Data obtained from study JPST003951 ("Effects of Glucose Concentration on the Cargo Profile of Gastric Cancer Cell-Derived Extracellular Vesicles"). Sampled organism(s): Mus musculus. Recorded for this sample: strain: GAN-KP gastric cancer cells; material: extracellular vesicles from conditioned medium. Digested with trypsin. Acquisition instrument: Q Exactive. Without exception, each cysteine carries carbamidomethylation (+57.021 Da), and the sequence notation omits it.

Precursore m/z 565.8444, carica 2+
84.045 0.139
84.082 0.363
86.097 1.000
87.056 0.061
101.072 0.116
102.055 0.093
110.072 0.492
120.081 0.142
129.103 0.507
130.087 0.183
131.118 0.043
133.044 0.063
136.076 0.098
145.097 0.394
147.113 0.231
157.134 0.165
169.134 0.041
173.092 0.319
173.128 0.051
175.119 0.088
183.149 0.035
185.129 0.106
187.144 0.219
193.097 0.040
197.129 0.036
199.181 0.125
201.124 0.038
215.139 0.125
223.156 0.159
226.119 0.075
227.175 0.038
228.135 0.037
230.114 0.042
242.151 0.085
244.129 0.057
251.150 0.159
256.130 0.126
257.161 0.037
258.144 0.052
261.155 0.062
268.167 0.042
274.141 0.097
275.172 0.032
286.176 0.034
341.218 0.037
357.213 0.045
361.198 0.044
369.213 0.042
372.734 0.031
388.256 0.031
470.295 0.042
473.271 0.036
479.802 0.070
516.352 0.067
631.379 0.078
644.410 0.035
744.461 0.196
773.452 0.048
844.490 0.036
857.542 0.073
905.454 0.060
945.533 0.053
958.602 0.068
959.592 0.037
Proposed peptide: TATILDKLQK, 0.99
PTMs: none
Theoretical neutral mass: 1129.6707 Da
Mass error: +3.2 ppm
Matched intensity: 67%
Bonds covered: 8 of 9
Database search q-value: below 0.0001
Protein's organism: Mus musculus
Observed mass: 1129.674 Da
Stretches of unproven order: T1-A2
Fragment matches:
m/z 147.113: y1+
m/z 275.172: y2+
m/z 388.256: y3+
m/z 516.352: y4+
m/z 631.379: y5+
m/z 744.461: y6+
m/z 372.734: y6++
m/z 857.542: y7+
m/z 958.602: y8+
m/z 479.802: y8++
m/z 173.092: b2+
m/z 274.141: b3+
m/z 129.103: y1-H2O+
m/z 130.087: y1-NH3+
m/z 257.161: y2-H2O+
m/z 258.144: y2-NH3+
m/z 256.130: b3-H2O+
m/z 369.213: b4-H2O+
m/z 145.097: a2+
m/z 187.144: int. TI-CO
m/z 197.129: int. TI-H2O
m/z 199.181: int. IL-CO
m/z 215.139: int. TI
m/z 227.175: int. IL
m/z 242.151: int. LQ
m/z 244.129: int. DK
m/z 268.167: int. ATI-H2O
m/z 286.176: int. ATI
m/z 357.213: int. LDK
m/z 470.295: int. ILDK
m/z 84.045: imm(Q-NH3)
m/z 84.082: imm(K-NH3)
m/z 86.097: imm(L/I)
m/z 101.072: imm(Q)